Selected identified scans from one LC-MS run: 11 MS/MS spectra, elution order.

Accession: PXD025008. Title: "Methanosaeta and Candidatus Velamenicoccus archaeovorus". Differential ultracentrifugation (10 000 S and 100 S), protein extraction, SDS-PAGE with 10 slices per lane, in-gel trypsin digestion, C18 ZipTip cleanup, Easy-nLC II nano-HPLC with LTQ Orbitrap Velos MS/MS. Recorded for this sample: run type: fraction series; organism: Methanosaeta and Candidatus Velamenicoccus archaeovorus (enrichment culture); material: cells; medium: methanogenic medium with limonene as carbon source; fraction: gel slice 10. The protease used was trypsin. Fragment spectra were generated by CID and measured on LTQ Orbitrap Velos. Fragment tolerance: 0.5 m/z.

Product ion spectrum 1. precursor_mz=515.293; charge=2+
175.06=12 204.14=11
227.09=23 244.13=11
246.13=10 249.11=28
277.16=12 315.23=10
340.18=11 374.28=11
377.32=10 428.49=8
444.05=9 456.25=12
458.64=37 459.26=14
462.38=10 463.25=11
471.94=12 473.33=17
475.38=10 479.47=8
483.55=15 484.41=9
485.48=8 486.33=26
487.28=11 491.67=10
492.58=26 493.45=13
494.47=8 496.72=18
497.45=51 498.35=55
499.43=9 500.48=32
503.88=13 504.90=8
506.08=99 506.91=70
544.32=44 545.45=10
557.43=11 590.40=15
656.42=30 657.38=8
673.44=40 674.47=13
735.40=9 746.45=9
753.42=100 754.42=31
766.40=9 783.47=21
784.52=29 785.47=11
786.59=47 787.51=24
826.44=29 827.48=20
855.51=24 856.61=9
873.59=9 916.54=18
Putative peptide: SRIEAVQAR
Posterior probability: 0.99
Interpreted peaks:
175.06=12[y1] 204.14=11[?]
227.09=23[b2-NH3] 244.13=11[b2]
246.13=10[y2] 249.11=28[?]
277.16=12[?] 315.23=10[?]
340.18=11[b3-NH3] 374.28=11[y3]
377.32=10[?] 428.49=8[?]
444.05=9[?] 456.25=12[?]
458.64=37[?] 459.26=14[?]
462.38=10[?] 463.25=11[?]
471.94=12[y8^2] 473.33=17[y4]
475.38=10[?] 479.47=8[?]
483.55=15[?] 484.41=9[?]
485.48=8[?] 486.33=26[b4]
487.28=11[b4+i] 491.67=10[?]
492.58=26[?] 493.45=13[?]
494.47=8[?] 496.72=18[?]
497.45=51[?] 498.35=55[?]
499.43=9[?] 500.48=32[?]
503.88=13[?] 504.90=8[?]
506.08=99[precursor-H2O^2] 506.91=70[?]
544.32=44[y5] 545.45=10[y5+i]
557.43=11[b5] 590.40=15[?]
656.42=30[b6] 657.38=8[b6+i]
673.44=40[y6] 674.47=13[y6+i]
735.40=9[?] 746.45=9[?]
753.42=100[?] 754.42=31[?]
766.40=9[b7-H2O] 783.47=21[?]
784.52=29[b7] 785.47=11[b7+i]
786.59=47[y7] 787.51=24[y7+i]
826.44=29[?] 827.48=20[?]
855.51=24[b8] 856.61=9[b8+i]
873.59=9[?] 916.54=18[?]

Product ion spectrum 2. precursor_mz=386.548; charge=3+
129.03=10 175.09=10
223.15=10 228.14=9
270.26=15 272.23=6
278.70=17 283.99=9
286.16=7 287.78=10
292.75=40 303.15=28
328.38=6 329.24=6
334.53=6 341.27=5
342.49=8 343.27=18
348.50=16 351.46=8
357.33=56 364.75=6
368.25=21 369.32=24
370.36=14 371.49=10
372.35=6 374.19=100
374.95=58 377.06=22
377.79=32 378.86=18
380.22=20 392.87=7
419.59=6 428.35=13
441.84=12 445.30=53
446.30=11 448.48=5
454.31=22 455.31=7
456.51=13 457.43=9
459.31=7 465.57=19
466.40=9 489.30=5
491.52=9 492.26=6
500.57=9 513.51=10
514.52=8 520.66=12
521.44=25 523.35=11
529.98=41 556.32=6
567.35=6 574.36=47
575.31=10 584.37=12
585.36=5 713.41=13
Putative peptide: VKDLQEAAQR
Posterior probability: 0.99
Interpreted peaks:
129.03=10[?] 175.09=10[y1]
223.15=10[y4^2] 228.14=9[b2]
270.26=15[?] 272.23=6[?]
278.70=17[?] 283.99=9[?]
286.16=7[y2-NH3] 287.78=10[y5^2]
292.75=40[b5^2] 303.15=28[y2]
328.38=6[?] 329.24=6[?]
334.53=6[?] 341.27=5[?]
342.49=8[?] 343.27=18[b3]
348.50=16[?] 351.46=8[?]
357.33=56[b6^2] 364.75=6[?]
368.25=21[?] 369.32=24[?]
370.36=14[?] 371.49=10[?]
372.35=6[?] 374.19=100[y3]
374.95=58[?] 377.06=22[?]
377.79=32[?] 378.86=18[?]
380.22=20[?] 392.87=7[b7^2]
419.59=6[?] 428.35=13[?]
441.84=12[?] 445.30=53[y4]
446.30=11[y4+i] 448.48=5[?]
454.31=22[?] 455.31=7[?]
456.51=13[?] 457.43=9[?]
459.31=7[?] 465.57=19[?]
466.40=9[?] 489.30=5[?]
491.52=9[?] 492.26=6[b9^2]
500.57=9[?] 513.51=10[?]
514.52=8[?] 520.66=12[?]
521.44=25[?] 523.35=11[?]
529.98=41[y9^2] 556.32=6[?]
567.35=6[b5-NH3] 574.36=47[y5]
575.31=10[y5+i] 584.37=12[b5]
585.36=5[b5+i] 713.41=13[b6]

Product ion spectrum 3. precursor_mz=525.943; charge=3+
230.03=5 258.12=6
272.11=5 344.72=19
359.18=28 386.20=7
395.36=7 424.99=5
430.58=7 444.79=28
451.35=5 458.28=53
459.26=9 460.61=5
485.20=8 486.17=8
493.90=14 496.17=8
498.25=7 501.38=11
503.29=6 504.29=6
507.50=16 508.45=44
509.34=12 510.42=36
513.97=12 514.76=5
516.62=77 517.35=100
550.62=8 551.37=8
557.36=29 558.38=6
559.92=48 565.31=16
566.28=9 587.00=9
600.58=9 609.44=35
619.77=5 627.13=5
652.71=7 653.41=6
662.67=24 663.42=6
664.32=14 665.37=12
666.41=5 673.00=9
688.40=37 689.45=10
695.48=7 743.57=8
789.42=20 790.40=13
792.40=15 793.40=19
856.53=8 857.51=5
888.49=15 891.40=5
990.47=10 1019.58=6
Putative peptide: KTQTSNEVMVVSPR
Posterior probability: 0.99
Interpreted peaks:
230.03=5[?] 258.12=6[?]
272.11=5[y2] 344.72=19[y6^2]
359.18=28[y3] 386.20=7[?]
395.36=7[b7^2] 424.99=5[?]
430.58=7[?] 444.79=28[b8^2]
451.35=5[?] 458.28=53[y4]
459.26=9[?] 460.61=5[?]
485.20=8[?] 486.17=8[?]
493.90=14[?] 496.17=8[?]
498.25=7[?] 501.38=11[b9-H2O^2]
503.29=6[?] 504.29=6[?]
507.50=16[?] 508.45=44[?]
509.34=12[?] 510.42=36[b9^2]
513.97=12[?] 514.76=5[?]
516.62=77[?] 517.35=100[?]
550.62=8[?] 551.37=8[?]
557.36=29[y5] 558.38=6[y5+i]
559.92=48[b10^2] 565.31=16[?]
566.28=9[?] 587.00=9[?]
600.58=9[?] 609.44=35[b11^2]
619.77=5[?] 627.13=5[?]
652.71=7[?] 653.41=6[?]
662.67=24[?] 663.42=6[?]
664.32=14[?] 665.37=12[?]
666.41=5[?] 673.00=9[?]
688.40=37[y6] 689.45=10[y6+i]
695.48=7[?] 743.57=8[?]
789.42=20[b7] 790.40=13[b7+i]
792.40=15[?] 793.40=19[?]
856.53=8[?] 857.51=5[?]
888.49=15[b8] 891.40=5[?]
990.47=10[?] 1019.58=6[b9]

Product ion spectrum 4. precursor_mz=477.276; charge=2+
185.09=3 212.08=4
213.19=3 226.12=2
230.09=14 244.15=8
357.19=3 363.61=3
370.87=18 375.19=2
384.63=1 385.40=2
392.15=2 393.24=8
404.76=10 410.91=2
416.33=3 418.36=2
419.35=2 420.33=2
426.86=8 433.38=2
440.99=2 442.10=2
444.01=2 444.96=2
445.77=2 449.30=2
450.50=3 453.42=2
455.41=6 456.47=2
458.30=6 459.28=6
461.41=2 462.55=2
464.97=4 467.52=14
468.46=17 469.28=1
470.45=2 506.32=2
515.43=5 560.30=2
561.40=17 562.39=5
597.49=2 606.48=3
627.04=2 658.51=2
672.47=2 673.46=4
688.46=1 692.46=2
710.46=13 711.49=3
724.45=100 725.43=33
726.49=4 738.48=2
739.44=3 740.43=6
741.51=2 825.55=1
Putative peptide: TKYGFLPK
Posterior probability: 0.99
Interpreted peaks:
185.09=3[?] 212.08=4[b2-H2O]
213.19=3[?] 226.12=2[?]
230.09=14[b2] 244.15=8[y2]
357.19=3[y3] 363.61=3[?]
370.87=18[?] 375.19=2[?]
384.63=1[?] 385.40=2[?]
392.15=2[?] 393.24=8[b3]
404.76=10[?] 410.91=2[?]
416.33=3[?] 418.36=2[?]
419.35=2[?] 420.33=2[?]
426.86=8[y7^2] 433.38=2[?]
440.99=2[?] 442.10=2[?]
444.01=2[?] 444.96=2[?]
445.77=2[?] 449.30=2[?]
450.50=3[?] 453.42=2[?]
455.41=6[?] 456.47=2[?]
458.30=6[?] 459.28=6[?]
461.41=2[?] 462.55=2[?]
464.97=4[?] 467.52=14[?]
468.46=17[precursor-H2O^2] 469.28=1[?]
470.45=2[?] 506.32=2[?]
515.43=5[?] 560.30=2[?]
561.40=17[y5] 562.39=5[y5+i]
597.49=2[?] 606.48=3[?]
627.04=2[?] 658.51=2[?]
672.47=2[?] 673.46=4[?]
688.46=1[?] 692.46=2[?]
710.46=13[b6] 711.49=3[b6+i]
724.45=100[y6] 725.43=33[y6+i]
726.49=4[?] 738.48=2[?]
739.44=3[?] 740.43=6[?]
741.51=2[?] 825.55=1[?]

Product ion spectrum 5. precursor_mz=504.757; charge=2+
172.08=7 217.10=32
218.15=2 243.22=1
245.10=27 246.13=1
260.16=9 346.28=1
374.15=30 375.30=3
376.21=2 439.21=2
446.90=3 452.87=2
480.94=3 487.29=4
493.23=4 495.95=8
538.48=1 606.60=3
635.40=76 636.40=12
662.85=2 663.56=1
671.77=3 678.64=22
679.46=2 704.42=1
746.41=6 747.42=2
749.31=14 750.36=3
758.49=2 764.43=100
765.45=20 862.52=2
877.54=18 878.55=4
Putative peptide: MLEPYDLK
Posterior probability: 0.99
Interpreted peaks:
172.08=7[?] 217.10=32[a2]
218.15=2[?] 243.22=1[?]
245.10=27[b2] 246.13=1[?]
260.16=9[y2] 346.28=1[?]
374.15=30[b3] 375.30=3[?]
376.21=2[?] 439.21=2[y7^2]
446.90=3[?] 452.87=2[?]
480.94=3[?] 487.29=4[?]
493.23=4[?] 495.95=8[precursor-H2O^2]
538.48=1[?] 606.60=3[?]
635.40=76[y5] 636.40=12[y5+i]
662.85=2[?] 663.56=1[?]
671.77=3[?] 678.64=22[?]
679.46=2[?] 704.42=1[?]
746.41=6[y6-H2O] 747.42=2[?]
749.31=14[b6] 750.36=3[b6+i]
758.49=2[?] 764.43=100[y6]
765.45=20[y6+i] 862.52=2[?]
877.54=18[y7] 878.55=4[y7+i]

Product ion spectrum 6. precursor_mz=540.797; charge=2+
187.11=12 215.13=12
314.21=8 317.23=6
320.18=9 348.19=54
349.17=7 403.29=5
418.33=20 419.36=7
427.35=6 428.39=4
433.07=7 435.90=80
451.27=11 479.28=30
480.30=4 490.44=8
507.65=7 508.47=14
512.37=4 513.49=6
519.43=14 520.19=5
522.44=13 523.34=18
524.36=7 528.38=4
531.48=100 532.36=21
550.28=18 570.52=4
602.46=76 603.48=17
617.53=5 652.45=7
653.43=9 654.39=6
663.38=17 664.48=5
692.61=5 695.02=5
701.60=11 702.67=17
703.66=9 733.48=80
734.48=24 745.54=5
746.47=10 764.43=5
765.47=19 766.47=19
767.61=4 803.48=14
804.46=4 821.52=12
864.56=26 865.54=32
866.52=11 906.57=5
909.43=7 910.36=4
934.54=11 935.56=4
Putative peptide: (-17.03)-QVHMALTGIK
Posterior probability: 0.99
Interpreted peaks:
187.11=12[?] 215.13=12[?]
314.21=8[?] 317.23=6[y3]
320.18=9[a3] 348.19=54[b3]
349.17=7[?] 403.29=5[?]
418.33=20[y4] 419.36=7[y4+i]
427.35=6[?] 428.39=4[?]
433.07=7[?] 435.90=80[y8^2]
451.27=11[a4] 479.28=30[b4]
480.30=4[b4+i] 490.44=8[?]
507.65=7[?] 508.47=14[?]
512.37=4[?] 513.49=6[y5-H2O]
519.43=14[?] 520.19=5[?]
522.44=13[?] 523.34=18[?]
524.36=7[?] 528.38=4[?]
531.48=100[y5] 532.36=21[y5+i]
550.28=18[b5] 570.52=4[?]
602.46=76[y6] 603.48=17[y6+i]
617.53=5[?] 652.45=7[?]
653.43=9[?] 654.39=6[?]
663.38=17[b6] 664.48=5[b6+i]
692.61=5[?] 695.02=5[?]
701.60=11[?] 702.67=17[?]
703.66=9[?] 733.48=80[y7]
734.48=24[y7+i] 745.54=5[?]
746.47=10[b7-H2O] 764.43=5[b7]
765.47=19[?] 766.47=19[?]
767.61=4[?] 803.48=14[b8-H2O]
804.46=4[?] 821.52=12[b8]
864.56=26[?] 865.54=32[?]
866.52=11[?] 906.57=5[a9]
909.43=7[?] 910.36=4[?]
934.54=11[b9] 935.56=4[b9+i]

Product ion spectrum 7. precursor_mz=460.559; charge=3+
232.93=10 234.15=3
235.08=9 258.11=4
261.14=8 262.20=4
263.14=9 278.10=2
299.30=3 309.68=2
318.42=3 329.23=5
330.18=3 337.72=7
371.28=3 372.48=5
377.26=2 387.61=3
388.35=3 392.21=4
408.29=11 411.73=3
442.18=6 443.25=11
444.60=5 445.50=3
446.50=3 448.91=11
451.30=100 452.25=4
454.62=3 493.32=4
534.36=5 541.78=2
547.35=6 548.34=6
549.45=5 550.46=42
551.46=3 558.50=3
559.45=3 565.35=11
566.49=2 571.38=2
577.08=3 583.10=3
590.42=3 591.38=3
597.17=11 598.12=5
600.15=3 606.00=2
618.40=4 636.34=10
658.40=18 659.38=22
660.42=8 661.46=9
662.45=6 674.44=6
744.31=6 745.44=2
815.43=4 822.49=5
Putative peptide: YVNYGFATPGYK
Posterior probability: 0.99
Interpreted peaks:
232.93=10[y4^2] 234.15=3[?]
235.08=9[a2] 258.11=4[?]
261.14=8[?] 262.20=4[?]
263.14=9[b2] 278.10=2[?]
299.30=3[?] 309.68=2[?]
318.42=3[?] 329.23=5[?]
330.18=3[?] 337.72=7[?]
371.28=3[?] 372.48=5[?]
377.26=2[b3] 387.61=3[?]
388.35=3[?] 392.21=4[y7^2]
408.29=11[b7^2] 411.73=3[?]
442.18=6[?] 443.25=11[?]
444.60=5[?] 445.50=3[?]
446.50=3[?] 448.91=11[?]
451.30=100[?] 452.25=4[?]
454.62=3[?] 493.32=4[?]
534.36=5[?] 541.78=2[?]
547.35=6[?] 548.34=6[?]
549.45=5[?] 550.46=42[y10-H2O^2]
551.46=3[?] 558.50=3[?]
559.45=3[?] 565.35=11[y5]
566.49=2[y5+i] 571.38=2[?]
577.08=3[?] 583.10=3[?]
590.42=3[?] 591.38=3[?]
597.17=11[b5] 598.12=5[b5+i]
600.15=3[?] 606.00=2[?]
618.40=4[?] 636.34=10[y6]
658.40=18[?] 659.38=22[?]
660.42=8[?] 661.46=9[?]
662.45=6[?] 674.44=6[?]
744.31=6[b6] 745.44=2[b6+i]
815.43=4[b7] 822.49=5[?]

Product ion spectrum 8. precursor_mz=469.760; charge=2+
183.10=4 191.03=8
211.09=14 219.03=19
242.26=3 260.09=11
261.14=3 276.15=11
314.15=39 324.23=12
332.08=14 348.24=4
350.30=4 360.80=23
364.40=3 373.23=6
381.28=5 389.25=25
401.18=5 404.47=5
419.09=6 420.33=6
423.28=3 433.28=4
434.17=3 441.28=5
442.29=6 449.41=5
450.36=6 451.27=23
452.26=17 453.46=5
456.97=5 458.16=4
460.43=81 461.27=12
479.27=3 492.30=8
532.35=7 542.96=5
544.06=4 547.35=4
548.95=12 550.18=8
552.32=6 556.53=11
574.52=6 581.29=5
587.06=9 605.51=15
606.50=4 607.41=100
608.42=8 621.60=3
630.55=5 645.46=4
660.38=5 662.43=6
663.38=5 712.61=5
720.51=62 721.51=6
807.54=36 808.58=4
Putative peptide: MSIFAITR
Posterior probability: 0.99
Interpreted peaks:
183.10=4[?] 191.03=8[a2]
211.09=14[?] 219.03=19[b2]
242.26=3[?] 260.09=11[?]
261.14=3[?] 276.15=11[y2]
314.15=39[b3-H2O] 324.23=12[?]
332.08=14[b3] 348.24=4[?]
350.30=4[?] 360.80=23[y6^2]
364.40=3[?] 373.23=6[?]
381.28=5[?] 389.25=25[y3]
401.18=5[?] 404.47=5[?]
419.09=6[?] 420.33=6[?]
423.28=3[?] 433.28=4[?]
434.17=3[?] 441.28=5[?]
442.29=6[y4-H2O] 449.41=5[?]
450.36=6[?] 451.27=23[a4]
452.26=17[?] 453.46=5[?]
456.97=5[?] 458.16=4[?]
460.43=81[y4] 461.27=12[?]
479.27=3[b4] 492.30=8[?]
532.35=7[b5-H2O] 542.96=5[?]
544.06=4[?] 547.35=4[?]
548.95=12[?] 550.18=8[?]
552.32=6[?] 556.53=11[?]
574.52=6[?] 581.29=5[?]
587.06=9[?] 605.51=15[?]
606.50=4[?] 607.41=100[y5]
608.42=8[y5+i] 621.60=3[?]
630.55=5[?] 645.46=4[b6-H2O]
660.38=5[?] 662.43=6[?]
663.38=5[?] 712.61=5[?]
720.51=62[y6] 721.51=6[y6+i]
807.54=36[y7] 808.58=4[y7+i]

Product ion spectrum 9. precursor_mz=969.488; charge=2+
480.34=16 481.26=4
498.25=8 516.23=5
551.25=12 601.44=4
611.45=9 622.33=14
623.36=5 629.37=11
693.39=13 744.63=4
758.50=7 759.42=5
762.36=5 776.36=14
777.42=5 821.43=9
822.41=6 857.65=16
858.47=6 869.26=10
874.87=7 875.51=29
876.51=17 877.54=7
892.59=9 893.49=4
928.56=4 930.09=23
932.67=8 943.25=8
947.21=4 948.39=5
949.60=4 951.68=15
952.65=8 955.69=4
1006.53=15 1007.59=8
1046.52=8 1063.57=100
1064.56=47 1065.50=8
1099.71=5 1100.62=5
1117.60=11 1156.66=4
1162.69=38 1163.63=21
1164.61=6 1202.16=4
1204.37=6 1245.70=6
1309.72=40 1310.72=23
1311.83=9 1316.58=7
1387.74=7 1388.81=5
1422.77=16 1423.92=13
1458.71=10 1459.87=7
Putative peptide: EASDILFVGNAQAAAGFEK
Posterior probability: 0.99
Interpreted peaks:
480.34=16[y4] 481.26=4[y4+i]
498.25=8[b5-H2O] 516.23=5[b5]
551.25=12[y5] 601.44=4[a6]
611.45=9[b6-H2O] 622.33=14[y6]
623.36=5[y6+i] 629.37=11[b6]
693.39=13[y7] 744.63=4[?]
758.50=7[b7-H2O] 759.42=5[?]
762.36=5[?] 776.36=14[b7]
777.42=5[b7+i] 821.43=9[y8]
822.41=6[y8+i] 857.65=16[?]
858.47=6[?] 869.26=10[?]
874.87=7[?] 875.51=29[b8]
876.51=17[b8+i] 877.54=7[?]
892.59=9[y9] 893.49=4[y9+i]
928.56=4[?] 930.09=23[?]
932.67=8[?] 943.25=8[?]
947.21=4[?] 948.39=5[?]
949.60=4[?] 951.68=15[?]
952.65=8[?] 955.69=4[?]
1006.53=15[y10] 1007.59=8[y10+i]
1046.52=8[?] 1063.57=100[y11]
1064.56=47[y11+i] 1065.50=8[?]
1099.71=5[b11-H2O] 1100.62=5[?]
1117.60=11[b11] 1156.66=4[?]
1162.69=38[y12] 1163.63=21[y12+i]
1164.61=6[?] 1202.16=4[?]
1204.37=6[?] 1245.70=6[b12]
1309.72=40[y13] 1310.72=23[y13+i]
1311.83=9[?] 1316.58=7[b13]
1387.74=7[b14] 1388.81=5[b14+i]
1422.77=16[y14] 1423.92=13[y14+i]
1458.71=10[b15] 1459.87=7[b15+i]

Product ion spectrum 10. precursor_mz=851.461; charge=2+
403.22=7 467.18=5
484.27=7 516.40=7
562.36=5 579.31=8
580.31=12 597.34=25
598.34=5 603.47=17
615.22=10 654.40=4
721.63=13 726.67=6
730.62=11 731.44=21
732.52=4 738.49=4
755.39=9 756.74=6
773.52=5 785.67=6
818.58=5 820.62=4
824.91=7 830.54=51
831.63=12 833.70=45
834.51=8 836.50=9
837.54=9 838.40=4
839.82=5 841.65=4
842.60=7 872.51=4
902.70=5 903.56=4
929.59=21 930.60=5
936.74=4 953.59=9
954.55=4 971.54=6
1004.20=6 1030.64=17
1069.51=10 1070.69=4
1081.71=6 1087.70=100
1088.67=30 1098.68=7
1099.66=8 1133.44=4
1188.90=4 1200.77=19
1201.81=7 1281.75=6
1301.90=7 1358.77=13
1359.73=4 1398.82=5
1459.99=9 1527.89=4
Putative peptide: NGATGTIGTVVQSLVER
Posterior probability: 0.99
Interpreted peaks:
403.22=7[y3] 467.18=5[?]
484.27=7[b6-H2O] 516.40=7[y4]
562.36=5[?] 579.31=8[?]
580.31=12[?] 597.34=25[b7-H2O]
598.34=5[?] 603.47=17[y5]
615.22=10[b7] 654.40=4[b8-H2O]
721.63=13[y14-H2O^2] 726.67=6[?]
730.62=11[y14^2] 731.44=21[y6]
732.52=4[y6+i] 738.49=4[?]
755.39=9[b9-H2O] 756.74=6[?]
773.52=5[b9] 785.67=6[?]
818.58=5[?] 820.62=4[?]
824.91=7[?] 830.54=51[y7]
831.63=12[y7+i] 833.70=45[?]
834.51=8[?] 836.50=9[?]
837.54=9[?] 838.40=4[?]
839.82=5[?] 841.65=4[?]
842.60=7[precursor-H2O^2] 872.51=4[b10]
902.70=5[?] 903.56=4[?]
929.59=21[y8] 930.60=5[y8+i]
936.74=4[?] 953.59=9[b11-H2O]
954.55=4[?] 971.54=6[b11]
1004.20=6[?] 1030.64=17[y9]
1069.51=10[?] 1070.69=4[?]
1081.71=6[b12-H2O] 1087.70=100[y10]
1088.67=30[y10+i] 1098.68=7[?]
1099.66=8[b12] 1133.44=4[?]
1188.90=4[?] 1200.77=19[y11]
1201.81=7[y11+i] 1281.75=6[b14-H2O]
1301.90=7[y12] 1358.77=13[y13]
1359.73=4[y13+i] 1398.82=5[b15]
1459.99=9[y14] 1527.89=4[b16]

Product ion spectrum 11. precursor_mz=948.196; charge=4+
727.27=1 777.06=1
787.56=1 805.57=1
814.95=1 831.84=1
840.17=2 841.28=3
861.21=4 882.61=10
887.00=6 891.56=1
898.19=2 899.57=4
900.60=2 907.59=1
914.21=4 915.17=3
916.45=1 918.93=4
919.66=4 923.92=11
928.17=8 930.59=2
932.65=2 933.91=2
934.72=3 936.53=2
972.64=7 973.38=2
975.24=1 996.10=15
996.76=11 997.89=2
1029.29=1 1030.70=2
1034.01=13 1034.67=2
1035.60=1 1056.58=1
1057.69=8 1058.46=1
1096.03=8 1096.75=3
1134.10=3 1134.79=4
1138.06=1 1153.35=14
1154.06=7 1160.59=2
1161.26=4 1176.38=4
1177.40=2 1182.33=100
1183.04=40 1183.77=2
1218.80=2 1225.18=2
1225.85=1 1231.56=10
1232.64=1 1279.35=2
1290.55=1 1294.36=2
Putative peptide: VFSGDDALADEIDDQYKIDINKM(+15.99)FPEDQAETLK
Posterior probability: 0.90
Interpreted peaks:
727.27=1[?] 777.06=1[?]
787.56=1[?] 805.57=1[?]
814.95=1[?] 831.84=1[?]
840.17=2[?] 841.28=3[?]
861.21=4[?] 882.61=10[?]
887.00=6[?] 891.56=1[?]
898.19=2[?] 899.57=4[?]
900.60=2[?] 907.59=1[?]
914.21=4[?] 915.17=3[?]
916.45=1[?] 918.93=4[?]
919.66=4[?] 923.92=11[?]
928.17=8[y23-H2O^3 or y23-NH3^3] 930.59=2[?]
932.65=2[?] 933.91=2[?]
934.72=3[?] 936.53=2[?]
972.64=7[?] 973.38=2[?]
975.24=1[?] 996.10=15[y25^3 or b26^3]
996.76=11[?] 997.89=2[?]
1029.29=1[?] 1030.70=2[y9]
1034.01=13[?] 1034.67=2[?]
1035.60=1[?] 1056.58=1[?]
1057.69=8[?] 1058.46=1[?]
1096.03=8[?] 1096.75=3[?]
1134.10=3[?] 1134.79=4[?]
1138.06=1[?] 1153.35=14[y30^3]
1154.06=7[?] 1160.59=2[?]
1161.26=4[?] 1176.38=4[?]
1177.40=2[?] 1182.33=100[y31^3]
1183.04=40[?] 1183.77=2[?]
1218.80=2[?] 1225.18=2[?]
1225.85=1[?] 1231.56=10[?]
1232.64=1[?] 1279.35=2[?]
1290.55=1[?] 1294.36=2[?]